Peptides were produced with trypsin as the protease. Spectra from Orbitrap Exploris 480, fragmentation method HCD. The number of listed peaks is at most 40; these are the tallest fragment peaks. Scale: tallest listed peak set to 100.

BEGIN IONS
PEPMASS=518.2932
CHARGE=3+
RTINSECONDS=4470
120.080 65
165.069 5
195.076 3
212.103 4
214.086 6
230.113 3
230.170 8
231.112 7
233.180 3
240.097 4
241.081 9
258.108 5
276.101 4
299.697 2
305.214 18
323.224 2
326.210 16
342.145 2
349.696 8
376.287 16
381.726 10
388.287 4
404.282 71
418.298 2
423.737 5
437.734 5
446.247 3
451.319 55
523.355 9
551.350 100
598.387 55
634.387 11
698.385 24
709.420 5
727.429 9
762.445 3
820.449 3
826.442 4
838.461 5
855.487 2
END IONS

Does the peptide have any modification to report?
Yes, a TMTpro tag on the N-terminus, oxidation on M3 and a TMTpro tag on K7.

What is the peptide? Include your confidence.
(tmtpro)-VFM(ox)QEFK(tmtpro) [almost certain]

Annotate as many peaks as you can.
* 120.080 = F immonium
* 230.113 = int QE-CO
* 240.097 = int QE-H2O
* 258.108 = int QE
* 276.101 = int M(ox)Q
* 299.697 = y2^2
* 305.214 = cleaved tag
* 376.287 = a1
* 404.282 = b1
* 451.319 = y1
* 523.355 = a2
* 551.350 = b2
* 598.387 = y2
* 634.387 = b3-CH4SO
* 698.385 = b3
* 709.420 = y3-H2O
* 727.429 = y3
* 762.445 = b4-CH4SO
* 826.442 = b4
* 838.461 = y4-NH3
* 855.487 = y4

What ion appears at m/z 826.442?
The signal at m/z 826.442 corresponds to b4, namely the first 4 residues (VFMQ), charge 1+.